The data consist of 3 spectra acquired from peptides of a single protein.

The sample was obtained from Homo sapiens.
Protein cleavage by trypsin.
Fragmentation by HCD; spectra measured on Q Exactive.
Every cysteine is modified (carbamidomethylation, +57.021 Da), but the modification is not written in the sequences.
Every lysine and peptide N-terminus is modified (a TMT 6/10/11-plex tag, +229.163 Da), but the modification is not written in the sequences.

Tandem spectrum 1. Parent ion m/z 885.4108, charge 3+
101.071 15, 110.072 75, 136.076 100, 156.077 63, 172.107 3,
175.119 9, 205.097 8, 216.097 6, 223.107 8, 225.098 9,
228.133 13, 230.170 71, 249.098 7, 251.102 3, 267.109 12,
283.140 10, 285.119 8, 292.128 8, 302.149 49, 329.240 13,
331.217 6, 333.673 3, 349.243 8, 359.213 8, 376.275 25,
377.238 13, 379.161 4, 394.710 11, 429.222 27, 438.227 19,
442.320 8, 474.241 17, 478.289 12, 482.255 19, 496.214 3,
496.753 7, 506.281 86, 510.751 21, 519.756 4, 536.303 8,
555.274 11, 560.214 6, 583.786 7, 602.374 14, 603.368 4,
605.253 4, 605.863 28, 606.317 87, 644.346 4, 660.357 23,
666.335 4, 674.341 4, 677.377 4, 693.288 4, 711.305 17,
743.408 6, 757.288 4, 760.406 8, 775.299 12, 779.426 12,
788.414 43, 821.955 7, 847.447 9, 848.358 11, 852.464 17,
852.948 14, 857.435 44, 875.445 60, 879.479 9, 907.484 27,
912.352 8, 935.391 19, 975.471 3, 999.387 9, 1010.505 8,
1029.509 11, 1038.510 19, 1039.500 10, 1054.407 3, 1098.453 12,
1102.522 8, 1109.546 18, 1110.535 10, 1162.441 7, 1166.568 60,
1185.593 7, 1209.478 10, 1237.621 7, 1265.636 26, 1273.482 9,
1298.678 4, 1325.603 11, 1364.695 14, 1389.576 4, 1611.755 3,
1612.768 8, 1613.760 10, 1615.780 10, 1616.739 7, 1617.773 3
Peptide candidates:
  FEPGQSYAGVVQYSHSQM(+15.99)QEH (99%)
Fragment ions: imm Q at 101.071, imm H at 110.072, imm Y at 136.076, y1 at 156.077, int(QS) at 216.097, int(SY-CO) at 223.107, int(SH) at 225.098, int(VQ) at 228.133, cleaved tag at 230.170, int(SY) at 251.102, y2-H2O at 267.109, int(PGQ) at 283.140, y2 at 285.119, int(QY) at 292.128, a1 at 349.243, b1 at 377.238, int(QSY) at 379.161, a2 at 478.289, y4-CH4SO at 496.214, b2 at 506.281, y4 at 560.214, b4 at 660.357, y6-CH4SO at 711.305, y6-H2O at 757.288, y6 at 775.299, b5 at 788.414, a6 at 847.447, b6-H2O at 857.435, b6 at 875.445, y8-CH4SO at 935.391, b16-NH3^2 at 975.471, y8 at 999.387, b7 at 1038.510, b17-NH3^2 at 1039.500, y9-CH4SO at 1098.453, b8 at 1109.546, b9 at 1166.568, b10 at 1265.636, y10-NH3 at 1273.482, b11 at 1364.695, y11 at 1389.576

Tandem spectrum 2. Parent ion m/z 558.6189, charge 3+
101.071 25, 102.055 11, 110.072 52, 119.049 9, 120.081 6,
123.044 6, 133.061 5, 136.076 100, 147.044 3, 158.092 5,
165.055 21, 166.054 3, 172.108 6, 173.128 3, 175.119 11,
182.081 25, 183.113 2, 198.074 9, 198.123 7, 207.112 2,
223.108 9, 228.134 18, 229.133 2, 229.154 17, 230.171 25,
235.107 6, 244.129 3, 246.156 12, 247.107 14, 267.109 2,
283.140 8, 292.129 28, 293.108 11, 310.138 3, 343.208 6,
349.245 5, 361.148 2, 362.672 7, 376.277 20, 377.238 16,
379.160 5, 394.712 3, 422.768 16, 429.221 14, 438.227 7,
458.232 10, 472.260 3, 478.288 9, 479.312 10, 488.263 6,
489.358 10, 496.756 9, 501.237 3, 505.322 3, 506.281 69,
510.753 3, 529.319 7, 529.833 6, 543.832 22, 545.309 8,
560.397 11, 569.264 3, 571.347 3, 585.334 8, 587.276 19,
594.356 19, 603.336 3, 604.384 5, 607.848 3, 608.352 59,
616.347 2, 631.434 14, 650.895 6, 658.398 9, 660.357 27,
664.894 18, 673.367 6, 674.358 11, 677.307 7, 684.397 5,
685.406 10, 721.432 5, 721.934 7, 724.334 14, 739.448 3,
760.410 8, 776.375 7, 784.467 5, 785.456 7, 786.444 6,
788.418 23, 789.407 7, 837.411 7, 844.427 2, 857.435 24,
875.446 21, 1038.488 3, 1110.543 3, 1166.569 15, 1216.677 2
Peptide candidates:
  FEPGQSYAGVVQY (99%)
Fragment ions: imm Q at 101.071, imm E at 102.055, imm F at 120.081, imm Y at 136.076, y1 at 182.081, int(AGV) at 228.134, cleaved tag at 230.171, int(PGQ) at 283.140, y2-H2O at 292.129, y2-NH3 at 293.108, y2 at 310.138, a1 at 349.245, int(QSY-H2O) at 361.148, b1 at 377.238, int(QSY) at 379.160, a2 at 478.288, b2 at 506.281, b3 at 603.336, b4 at 660.357, b5 at 788.418, b6-H2O at 857.435, b6 at 875.446, b9 at 1166.569

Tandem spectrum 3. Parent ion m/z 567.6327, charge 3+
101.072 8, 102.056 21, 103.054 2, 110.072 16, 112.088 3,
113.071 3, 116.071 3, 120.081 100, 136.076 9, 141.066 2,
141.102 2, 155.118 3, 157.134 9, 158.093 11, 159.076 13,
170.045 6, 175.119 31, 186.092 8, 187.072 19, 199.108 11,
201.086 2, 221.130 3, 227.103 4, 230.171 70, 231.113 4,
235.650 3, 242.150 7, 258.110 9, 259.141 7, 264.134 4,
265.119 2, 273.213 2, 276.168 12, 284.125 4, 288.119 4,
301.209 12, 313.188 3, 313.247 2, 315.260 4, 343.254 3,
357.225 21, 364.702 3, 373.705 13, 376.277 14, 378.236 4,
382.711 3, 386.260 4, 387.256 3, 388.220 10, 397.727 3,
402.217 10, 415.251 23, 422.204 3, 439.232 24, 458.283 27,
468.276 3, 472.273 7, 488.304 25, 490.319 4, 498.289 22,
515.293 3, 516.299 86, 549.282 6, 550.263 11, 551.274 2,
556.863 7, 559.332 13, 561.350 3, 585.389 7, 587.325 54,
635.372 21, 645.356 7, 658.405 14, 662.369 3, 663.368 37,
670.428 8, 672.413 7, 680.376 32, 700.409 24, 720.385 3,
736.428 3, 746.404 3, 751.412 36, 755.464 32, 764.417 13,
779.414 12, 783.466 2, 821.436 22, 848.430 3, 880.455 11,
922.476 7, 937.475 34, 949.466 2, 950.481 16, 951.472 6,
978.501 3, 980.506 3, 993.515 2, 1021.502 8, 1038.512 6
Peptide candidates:
  AGGTFTGEALQYTR (99%)
Fragment ions: imm Q at 101.072, imm E at 102.056, imm R-NH3 at 112.088, imm F at 120.081, imm Y at 136.076, int(GT-H2O) at 141.066, y1-NH3 at 158.093, int(GT) at 159.076, y1 at 175.119, int(GE) at 187.072, int(EA) at 201.086, cleaved tag at 230.171, int(LQ) at 242.150, int(GEA) at 258.110, y2-NH3 at 259.141, int(YT) at 265.119, a1 at 273.213, y2 at 276.168, int(TGE) at 288.119, b1 at 301.209, int(ALQ) at 313.188, a3 at 387.256, b3 at 415.251, y3-NH3 at 422.204, y3 at 439.232, a4 at 488.304, b4-H2O at 498.289, b4 at 516.299, y4-H2O at 549.282, y4-NH3 at 550.263, a5 at 635.372, b5-H2O at 645.356, y5-H2O at 662.369, b5 at 663.368, y5 at 680.376, b6-H2O at 746.404, y6 at 751.412, b6 at 764.417, b7 at 821.436, y7 at 880.455, y8 at 937.475, b8 at 950.481

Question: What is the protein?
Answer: Collagen alpha-1(VI) chain (COL6A1, P12109).

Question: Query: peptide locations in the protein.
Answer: FEPGQSYAGVVQY (653-665), FEPGQSYAGVVQYSHSQMQEH (653-673), AGGTFTGEALQYTR (698-711).

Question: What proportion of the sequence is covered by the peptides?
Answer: Of the 1028 residues in the protein, the peptides cover 35, or 3%.